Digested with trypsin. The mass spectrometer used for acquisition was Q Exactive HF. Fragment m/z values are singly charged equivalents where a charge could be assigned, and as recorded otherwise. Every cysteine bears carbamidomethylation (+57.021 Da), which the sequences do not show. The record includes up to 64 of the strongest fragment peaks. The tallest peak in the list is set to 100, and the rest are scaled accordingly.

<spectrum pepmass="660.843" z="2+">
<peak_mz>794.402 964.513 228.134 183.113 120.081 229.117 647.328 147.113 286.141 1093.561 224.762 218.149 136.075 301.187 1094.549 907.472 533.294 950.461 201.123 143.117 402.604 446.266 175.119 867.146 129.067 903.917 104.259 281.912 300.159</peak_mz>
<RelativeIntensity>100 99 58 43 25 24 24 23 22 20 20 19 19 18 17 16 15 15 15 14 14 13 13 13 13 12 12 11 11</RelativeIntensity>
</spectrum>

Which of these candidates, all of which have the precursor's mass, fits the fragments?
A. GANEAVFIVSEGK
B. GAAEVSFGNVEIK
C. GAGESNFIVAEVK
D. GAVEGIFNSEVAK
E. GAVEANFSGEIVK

GAVEGIFNSEVAK (D).

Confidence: secure
Explained peaks: {"imm. F": 120.081, "b2": 129.067, "y1": 147.113, "y2-17": 201.123, "y2": 218.149, "b3": 228.134, "int VE": 229.117, "int VEG": 286.141, "y4": 446.266, "y5": 533.294, "y6": 647.328, "y7": 794.402, "y8": 907.472, "y9": 964.513, "y10": 1093.561}